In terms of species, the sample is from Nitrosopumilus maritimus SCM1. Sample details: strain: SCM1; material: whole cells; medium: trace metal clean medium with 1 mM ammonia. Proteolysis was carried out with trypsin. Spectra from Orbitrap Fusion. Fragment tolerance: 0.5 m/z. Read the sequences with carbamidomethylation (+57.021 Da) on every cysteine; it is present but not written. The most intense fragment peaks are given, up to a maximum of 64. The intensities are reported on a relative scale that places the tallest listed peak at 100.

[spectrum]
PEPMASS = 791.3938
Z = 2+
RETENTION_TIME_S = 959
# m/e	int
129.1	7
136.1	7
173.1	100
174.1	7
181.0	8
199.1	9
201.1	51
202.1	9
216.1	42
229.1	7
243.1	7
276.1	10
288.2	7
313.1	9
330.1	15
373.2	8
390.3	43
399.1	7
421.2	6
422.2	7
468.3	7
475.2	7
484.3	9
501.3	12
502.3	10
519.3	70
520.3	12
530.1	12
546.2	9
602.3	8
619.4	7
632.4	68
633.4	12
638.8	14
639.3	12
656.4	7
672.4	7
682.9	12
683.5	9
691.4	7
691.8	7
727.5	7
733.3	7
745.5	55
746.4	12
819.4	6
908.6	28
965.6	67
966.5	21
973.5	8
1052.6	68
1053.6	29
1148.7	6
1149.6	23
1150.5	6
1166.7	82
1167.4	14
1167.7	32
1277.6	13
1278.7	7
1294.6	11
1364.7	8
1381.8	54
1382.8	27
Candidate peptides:
* SISQNSGYIIENEK (prob. 0.99)
PTMs: none
Formula: C67H108N18O26
Calculated mass: 1580.7682 Da
Precursor error: +3.1 ppm
Source protein: SMC domain protein (Nmar_1213, A9A5V4)
Protein positions: 91-104
Organism: Nitrosopumilus maritimus
Measured neutral mass: 1580.773 Da
Order not shown by the fragments: S1-I2, E13-K14
Fragment assignments: a2+ at 173.1, y10+ at 1166.7, y4+ at 519.3, y5+ at 632.4, y9+ at 1052.6, y8+ at 965.6, y6+ at 745.5, y12+ at 1381.8, b2+ at 201.1, y3+ at 390.3, y9+ iso1 at 1053.6, y7+ at 908.6, y12+ iso1 at 1382.8, y10-NH3+ at 1149.6, y8+ iso1 at 966.5, y11-NH3+ at 1277.6, y5+ iso1 at 633.4, y6+ iso1 at 746.4, y4-H2O+ at 501.3, b5+ at 530.1, y4+ iso1 at 520.3, y11+ at 1294.6, y2+ at 276.1, y12-NH3+ at 1364.7, y3-NH3+ at 373.2, y1-H2O+ at 129.1, b4-NH3+ at 399.1, b3+ at 288.2, imm(Y) at 136.1, b7-H2O+ at 656.4, y6-H2O+ at 727.5, y12++ at 691.4, y10-H2O+ at 1148.7, y10-NH3+ iso1 at 1150.5, b8-H2O+ at 819.4